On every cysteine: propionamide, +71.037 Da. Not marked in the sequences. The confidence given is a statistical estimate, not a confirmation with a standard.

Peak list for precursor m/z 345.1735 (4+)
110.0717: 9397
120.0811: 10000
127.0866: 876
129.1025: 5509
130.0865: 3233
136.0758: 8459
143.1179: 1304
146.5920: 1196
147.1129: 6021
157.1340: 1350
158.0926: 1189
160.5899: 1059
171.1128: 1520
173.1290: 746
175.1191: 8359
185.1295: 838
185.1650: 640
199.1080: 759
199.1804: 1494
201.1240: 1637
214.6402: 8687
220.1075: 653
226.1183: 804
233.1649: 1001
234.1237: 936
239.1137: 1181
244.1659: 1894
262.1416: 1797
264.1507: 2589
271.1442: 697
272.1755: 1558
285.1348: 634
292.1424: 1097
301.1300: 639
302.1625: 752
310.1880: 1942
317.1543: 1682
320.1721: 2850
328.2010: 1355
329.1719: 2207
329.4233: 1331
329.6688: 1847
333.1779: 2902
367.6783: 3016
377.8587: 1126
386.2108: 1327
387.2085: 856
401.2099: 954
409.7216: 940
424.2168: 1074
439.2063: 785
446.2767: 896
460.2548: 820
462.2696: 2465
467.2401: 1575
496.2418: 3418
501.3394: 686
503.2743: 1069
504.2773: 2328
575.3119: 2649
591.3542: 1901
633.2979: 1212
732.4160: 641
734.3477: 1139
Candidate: M(ox)VHFLTHYADK - 99%
Calculated monoisotopic mass: 1376.6547 Da
Bonds covered: 8 of 10
Protein: PAT complex subunit CCDC47 (CCDC47, Q96A33)
Species: Homo sapiens
Measured neutral mass: 1376.665 Da
Peak assignments:
110.0717: 9397 H immonium
120.0811: 10000 F immonium
127.0866: 876 none
129.1025: 5509 y1-18
130.0865: 3233 y1-17
136.0758: 8459 Y immonium
143.1179: 1304 none
146.5920: 1196 none
147.1129: 6021 y1
157.1340: 1350 none
158.0926: 1189 none
160.5899: 1059 none
171.1128: 1520 none
173.1290: 746 none
175.1191: 8359 none
185.1295: 838 none
185.1650: 640 none
199.1080: 759 none
199.1804: 1494 none
201.1240: 1637 none
214.6402: 8687 none
220.1075: 653 none
226.1183: 804 none
233.1649: 1001 none
234.1237: 936 none
239.1137: 1181 none
244.1659: 1894 none
262.1416: 1797 y2
264.1507: 2589 none
271.1442: 697 none
272.1755: 1558 none
285.1348: 634 none
292.1424: 1097 none
301.1300: 639 none
302.1625: 752 none
310.1880: 1942 none
317.1543: 1682 y5^2
320.1721: 2850 b3-64
328.2010: 1355 none
329.1719: 2207 prec-64^4
329.4233: 1331 prec-64^4+i
329.6688: 1847 none
333.1779: 2902 y3
367.6783: 3016 y6^2
377.8587: 1126 y9^3
386.2108: 1327 none
387.2085: 856 none
401.2099: 954 none
409.7216: 940 none
424.2168: 1074 y7^2
439.2063: 785 none
446.2767: 896 none
460.2548: 820 none
462.2696: 2465 none
467.2401: 1575 b4-64
496.2418: 3418 y4
501.3394: 686 none
503.2743: 1069 none
504.2773: 2328 none
575.3119: 2649 none
591.3542: 1901 none
633.2979: 1212 y5
732.4160: 641 none
734.3477: 1139 y6

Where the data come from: Species of origin: Homo sapiens. Peptides were generated by digestion with trypsin. Instrument and fragmentation method: Q Exactive HF, HCD.